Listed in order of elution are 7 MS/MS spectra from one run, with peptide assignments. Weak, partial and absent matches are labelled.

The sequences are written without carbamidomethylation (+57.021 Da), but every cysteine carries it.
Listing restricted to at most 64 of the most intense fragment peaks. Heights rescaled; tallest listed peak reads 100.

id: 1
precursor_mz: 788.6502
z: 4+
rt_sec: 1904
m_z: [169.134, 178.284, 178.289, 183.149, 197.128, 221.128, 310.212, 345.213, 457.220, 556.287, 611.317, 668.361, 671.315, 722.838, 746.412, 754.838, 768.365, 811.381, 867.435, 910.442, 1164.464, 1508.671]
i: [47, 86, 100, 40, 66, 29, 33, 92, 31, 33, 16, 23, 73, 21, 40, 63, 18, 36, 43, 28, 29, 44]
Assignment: TFAHVDPVKEPIPVIPTCHYMM[+15.9949]GGIPTK
Confidence: 50%
Next best: TFAHVDPVKEPIPVIPTCHYM[+15.9949]MGGIPTK [35%]
The doubt is over which residue is modified.
Labelled peaks (top candidate): y3+ (345.213), b6+ (671.315), int(PV) (197.128), y13++ (754.838), int(PV-CO) (169.134), y13+ (1508.671), b8+ (867.435), y14++ (811.381), b5+ (556.287), int(IPV) (310.212), b4+ (457.220), a2+ (221.128), y13-CH4SO++ (722.838), b7+ (768.365), b11++ (611.317)

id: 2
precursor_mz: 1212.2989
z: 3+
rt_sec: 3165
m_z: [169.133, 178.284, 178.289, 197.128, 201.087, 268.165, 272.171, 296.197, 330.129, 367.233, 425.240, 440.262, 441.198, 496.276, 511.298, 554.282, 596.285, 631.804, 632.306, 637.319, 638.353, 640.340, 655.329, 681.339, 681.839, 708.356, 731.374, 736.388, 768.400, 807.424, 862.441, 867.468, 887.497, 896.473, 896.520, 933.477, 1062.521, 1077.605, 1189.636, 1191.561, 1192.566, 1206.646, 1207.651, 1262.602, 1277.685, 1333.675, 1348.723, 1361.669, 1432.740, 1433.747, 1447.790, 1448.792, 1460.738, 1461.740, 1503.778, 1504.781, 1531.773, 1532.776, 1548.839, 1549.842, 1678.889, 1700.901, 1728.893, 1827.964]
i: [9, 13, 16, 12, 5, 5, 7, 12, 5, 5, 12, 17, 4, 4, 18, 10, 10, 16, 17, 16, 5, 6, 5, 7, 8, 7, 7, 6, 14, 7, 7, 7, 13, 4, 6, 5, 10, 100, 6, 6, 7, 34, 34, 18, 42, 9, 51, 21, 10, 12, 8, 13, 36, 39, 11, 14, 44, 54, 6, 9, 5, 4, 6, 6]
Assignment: VRYEQSVAEETVVAPVAEETVAAEPIVQEAPAPR
Confidence: 90%
Labelled peaks: y10+ (1077.605), y13+ (1348.723), y12+ (1277.685), y11+ M+1 (1207.651), y11+ (1206.646), y5+ (511.298), y4+ (440.262), y7+ (768.400), y14+ M+1 (1448.792), b9+ (1062.521), b10++ (596.285), y15+ M+1 (1549.842), y14+ (1447.790), b7+ (862.441), b10+ M+1 (1192.566), y2+ (272.171), y8+ (867.468), b10+ (1191.561), y6+ (640.340), y15+ (1548.839), int(VAP) (268.165), int(VVAP) (367.233), b8+ (933.477), int(PIVQEA) (638.353), int(AEE) (330.129)

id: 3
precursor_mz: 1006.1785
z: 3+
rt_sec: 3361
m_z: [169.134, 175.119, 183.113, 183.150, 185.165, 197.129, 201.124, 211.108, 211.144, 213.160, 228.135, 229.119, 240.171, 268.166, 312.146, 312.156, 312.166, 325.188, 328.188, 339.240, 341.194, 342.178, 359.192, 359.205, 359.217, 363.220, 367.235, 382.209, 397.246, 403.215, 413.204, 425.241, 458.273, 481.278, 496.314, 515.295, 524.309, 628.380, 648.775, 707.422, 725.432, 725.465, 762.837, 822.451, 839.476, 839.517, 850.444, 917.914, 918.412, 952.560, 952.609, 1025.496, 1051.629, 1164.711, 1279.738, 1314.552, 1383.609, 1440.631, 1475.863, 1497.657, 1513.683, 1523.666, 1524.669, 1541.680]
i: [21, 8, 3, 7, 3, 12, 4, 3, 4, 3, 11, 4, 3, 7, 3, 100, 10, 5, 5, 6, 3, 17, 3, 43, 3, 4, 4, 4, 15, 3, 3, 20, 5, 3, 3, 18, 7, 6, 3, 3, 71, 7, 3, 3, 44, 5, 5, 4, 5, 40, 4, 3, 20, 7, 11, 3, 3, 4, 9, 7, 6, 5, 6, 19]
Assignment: IDEVFIGSCM[+15.9949]TNIGHFRAAGKLLDAHK
Confidence: 60%
Labelled peaks: y9+ (952.560), a2+ (201.124), b2+ (229.119), b2-H2O+ (211.108), b12+ (1383.609)

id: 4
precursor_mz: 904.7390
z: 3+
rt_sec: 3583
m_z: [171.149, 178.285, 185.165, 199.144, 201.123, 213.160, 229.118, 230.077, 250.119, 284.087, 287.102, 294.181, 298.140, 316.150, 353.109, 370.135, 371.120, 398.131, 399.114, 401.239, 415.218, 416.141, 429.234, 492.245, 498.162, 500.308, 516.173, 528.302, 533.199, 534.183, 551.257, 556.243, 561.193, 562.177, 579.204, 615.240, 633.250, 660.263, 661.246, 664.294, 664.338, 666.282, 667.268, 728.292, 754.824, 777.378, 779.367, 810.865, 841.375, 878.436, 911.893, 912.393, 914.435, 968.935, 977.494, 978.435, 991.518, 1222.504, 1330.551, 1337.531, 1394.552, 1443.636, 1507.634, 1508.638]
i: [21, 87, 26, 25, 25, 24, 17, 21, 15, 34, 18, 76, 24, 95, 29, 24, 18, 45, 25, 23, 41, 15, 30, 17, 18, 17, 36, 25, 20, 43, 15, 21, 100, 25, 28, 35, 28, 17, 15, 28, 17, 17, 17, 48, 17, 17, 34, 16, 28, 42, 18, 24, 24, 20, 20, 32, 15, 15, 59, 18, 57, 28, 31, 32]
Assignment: EGDNYVVLSDILGDEDHLGDM[+15.9949]DFK
Confidence: 99%
Labelled peaks: b5-H2O+ (561.193), int(LSD) (316.150), y2+ (294.181), y12-CH4SO+ (1330.551), y12+ (1394.552), y6+ (728.292), b4-H2O+ (398.131), int(VLSD) (415.218), b3-H2O+ (284.087), y8+ (978.435), y13+ M+1 (1508.638), y13+ (1507.634), int(LSDI) (429.234), b5+ (579.204), y13-CH4SO+ (1443.636), y7+ (841.375), y6-CH4SO+ (664.294), b5-NH3+ (562.177), b4-NH3+ (399.114), y16++ M+1 (912.393), int(LSD-H2O) (298.140), y8-CH4SO+ (914.435), y4+ (556.243), y11+ (1337.531), y16++ (911.893), y7-CH4SO+ (777.378), b6-H2O+ (660.263), y4-CH4SO+ (492.245), y14++ (810.865), b4+ (416.141), b6-NH3+ (661.246), y10+ (1222.504)

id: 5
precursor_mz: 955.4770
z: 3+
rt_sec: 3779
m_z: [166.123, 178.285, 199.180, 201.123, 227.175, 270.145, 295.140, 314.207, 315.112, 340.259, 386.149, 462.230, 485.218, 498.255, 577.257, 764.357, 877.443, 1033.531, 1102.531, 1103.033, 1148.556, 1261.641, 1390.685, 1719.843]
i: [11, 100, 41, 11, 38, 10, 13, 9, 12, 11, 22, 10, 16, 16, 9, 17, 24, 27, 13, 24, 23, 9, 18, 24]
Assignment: ILLSSM[+15.9949]PGCAVTEVEIDGVLHEYSTK
Confidence: 90%
Labelled peaks: a2+ (199.180), b2+ (227.175), y9+ (1033.531), y20++ M+1 (1103.033), y7+ (877.443), y15+ (1719.843), y10+ (1148.556), int(PGCA) (386.149), y12+ (1390.685), y6+ (764.357), int(PGCAV) (485.218), y4+ (498.255), y20++ (1102.531), int(PGC) (315.112), int(LS) (201.123), b3+ (340.259), int(LLS) (314.207), y11+ (1261.641)

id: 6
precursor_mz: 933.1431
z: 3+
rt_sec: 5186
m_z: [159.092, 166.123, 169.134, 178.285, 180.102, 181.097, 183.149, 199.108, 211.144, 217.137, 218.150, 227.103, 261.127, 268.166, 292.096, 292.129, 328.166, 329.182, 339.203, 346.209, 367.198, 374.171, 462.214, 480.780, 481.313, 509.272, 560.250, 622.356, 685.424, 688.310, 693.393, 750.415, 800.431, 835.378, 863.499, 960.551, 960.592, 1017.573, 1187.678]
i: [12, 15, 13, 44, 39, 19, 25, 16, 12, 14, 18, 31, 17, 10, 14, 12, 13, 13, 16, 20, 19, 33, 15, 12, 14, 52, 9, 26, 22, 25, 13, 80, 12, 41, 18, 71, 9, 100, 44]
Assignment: LM[+15.9949]PEFWQFPTVSMGLGPIGAIYQAK
Confidence: 75%
Next best: LMPEFWQFPTVSM[+15.9949]GLGPIGAIYQAK [10%]
The doubt is over which residue is modified.
Labelled peaks (top candidate): y10+ (1017.573), y7+ (750.415), y9+ (960.551), y4+ (509.272), y12+ (1187.678), int(PEFWQF) (835.378), int(PEF) (374.171), int(PE) (227.103), y5+ (622.356), int(PI-CO) (183.149), int(PEFWQ) (688.310), y3+ (346.209), int(PT-H2O) (181.097), y7-NH3++ (367.198), y2+ (218.150), y8+ (863.499), b2+ (261.127), int(PT) (199.108), int(PIGA) (339.203), int(FWQ) (462.214), y6+ (693.393), y3-NH3+ (329.182), imm W (159.092), int(PI) (211.144), int(YQ) (292.129), y9++ (480.780), int(LGP) (268.166), int(PEFW) (560.250)

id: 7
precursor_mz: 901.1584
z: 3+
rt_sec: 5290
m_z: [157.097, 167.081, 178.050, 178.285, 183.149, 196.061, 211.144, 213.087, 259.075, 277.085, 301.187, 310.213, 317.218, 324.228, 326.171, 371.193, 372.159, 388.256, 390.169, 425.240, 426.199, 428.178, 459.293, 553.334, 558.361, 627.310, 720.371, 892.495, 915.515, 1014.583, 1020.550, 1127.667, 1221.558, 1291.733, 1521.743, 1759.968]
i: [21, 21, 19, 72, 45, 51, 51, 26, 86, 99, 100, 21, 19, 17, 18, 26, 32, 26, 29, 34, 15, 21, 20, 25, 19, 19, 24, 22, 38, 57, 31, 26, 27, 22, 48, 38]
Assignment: EM[+15.9949]LPIVDKPMIQYIVDEIVAAGIK
Confidence: 90%
Labelled peaks: b2+ (277.085), b2-H2O+ (259.075), y10+ (1014.583), y9+ (915.515), y16+ (1759.968), int(PIVD) (425.240), b3-H2O+ (372.159), b3+ (390.169), y11+ (1127.667), y4+ (388.256), b2-CH4SO+ (213.087), int(PIVDK) (553.334), int(PIV) (310.213), y5+ (459.293), y3+ (317.218), y6+ (558.361), b3-CH4SO+ (326.171), int(LPI) (324.228)

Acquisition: Biological source: Escherichia coli. The study develops and validates false-discovery-rate estimation for protein-protein interactions identified by crosslinking mass spectrometry in E. coli. In this dataset, complexes affinity-purified from E. coli K12 strains with endogenously SPA-tagged RpoB, NusG or YacL were crosslinked with the photoactivatable crosslinker sulfo-SDA. Crosslinked peptides were separated by size exclusion and acquired per fraction in duplicate injections to map the binding site of YacL on RNA polymerase. Recorded for this sample: run type: fraction series; strain: K12; material: affinity pull-down eluate from cell lysate; genotype: SPA-tagged yacL; treatment: anti-FLAG pull-down, bait YacL; extract: sulfo-SDA crosslinked tryptic peptides, peptide size exclusion fraction; fraction: SEC fraction 06. Proteins were subjected to digestion with trypsin. Instrument used: Orbitrap Fusion Lumos.